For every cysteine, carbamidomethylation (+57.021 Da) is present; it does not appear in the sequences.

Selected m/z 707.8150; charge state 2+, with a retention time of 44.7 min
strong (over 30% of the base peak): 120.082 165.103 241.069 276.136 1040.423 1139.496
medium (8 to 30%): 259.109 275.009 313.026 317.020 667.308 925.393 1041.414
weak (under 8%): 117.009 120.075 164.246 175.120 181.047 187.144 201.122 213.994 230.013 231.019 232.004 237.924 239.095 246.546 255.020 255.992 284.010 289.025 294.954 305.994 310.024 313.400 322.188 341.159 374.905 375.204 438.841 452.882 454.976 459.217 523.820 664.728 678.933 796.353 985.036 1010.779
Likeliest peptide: FQVDEESEEFR
Confidence: very high, 99%
Mods: none | Formula: C61H87N15O24 | Calculated monoisotopic mass: 1413.6048 Da | Bonds covered: 7 of 10
Peak identities: 120.082 is imm F; 175.120 is y1; 259.109 is b2-NH3; 276.136 is b2; 322.188 is y2; 375.204 is b3; 667.308 is y5; 796.353 is y6; 925.393 is y7; 1040.423 is y8; 1139.496 is y9

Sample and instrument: Species sampled: Homo sapiens. The data were collected using HCD fragmentation.